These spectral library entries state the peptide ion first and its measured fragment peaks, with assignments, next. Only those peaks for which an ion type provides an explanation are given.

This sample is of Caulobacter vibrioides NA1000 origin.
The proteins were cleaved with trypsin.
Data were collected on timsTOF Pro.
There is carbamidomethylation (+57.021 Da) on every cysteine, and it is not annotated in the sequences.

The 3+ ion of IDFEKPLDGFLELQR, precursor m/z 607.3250
229.115 9 b2
261.159 7 internal FL
326.171 9 internal PLD
329.697 16 y5++
376.182 10 b3
403.237 5 y6++
416.262 36 y3
508.255 6 b9++
545.305 100 y4
581.802 6 b10++
641.355 9 y5-NH3
658.368 20 y11++
658.390 61 y5
713.889 18 y12-H2O++
722.897 10 y12++
730.374 6 b6
788.426 6 y6-NH3
843.469 5 b7
845.431 9 y14-NH3++
1015.513 7 b9
1016.514 8 b9 isotope
1162.574 15 b10
1187.637 23 y10
1591.856 59 y13
1706.870 91 y14
Est. probability: 0.99

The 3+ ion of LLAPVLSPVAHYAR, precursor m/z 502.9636
213.160 8 internal VL
246.157 4 y2
273.645 4 y4++
284.160 4 internal SPV
409.221 3 y3
450.733 9 y8++
507.281 4 y9++
529.249 3 y4-NH3
546.286 11 y4
617.314 22 y5
716.392 10 y6
796.415 6 y7-NH3
813.439 100 y7
900.474 25 y8
1013.559 23 y9
1209.677 21 y11
Est. probability: 0.99

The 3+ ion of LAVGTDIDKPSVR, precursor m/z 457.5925
244.129 5 internal DK
256.093 12 internal GTD-H2O
274.101 3 internal GTD
284.160 2 internal PSV
293.686 2 y5++
341.181 4 internal DKP
361.220 6 y3
373.171 8 internal VGTD
387.191 8 internal GTDI
441.248 11 y4-NH3
539.282 3 b6-H2O
586.368 80 y5
684.369 9 y6-NH3
701.394 62 y6
797.451 3 y7-NH3
814.477 12 y7
929.507 42 y8
1030.555 18 y9
1069.563 17 y10-H2O
1087.575 100 y10
1168.638 13 y11-H2O
1186.640 41 y11
1239.676 4 y12-H2O
1257.681 19 y12
Est. probability: 0.99

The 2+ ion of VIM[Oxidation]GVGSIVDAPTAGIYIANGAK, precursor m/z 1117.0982
270.146 15 internal APT
360.191 26 b3
417.214 19 b4
440.250 14 internal PTAGI
460.249 61 y5
488.287 18 a5
516.288 90 b5
573.309 32 b6
642.336 41 b7-H2O
736.401 17 y7
745.426 12 a8
755.413 38 b8-H2O
773.426 100 b8
872.487 71 b9
906.504 21 y9
977.532 14 y10
987.512 31 b10
994.553 14 b11-CH4SO
1011.017 12 y21++
1058.554 28 b11
1175.634 78 y12
1344.677 16 y14-NH3
Est. probability: 0.99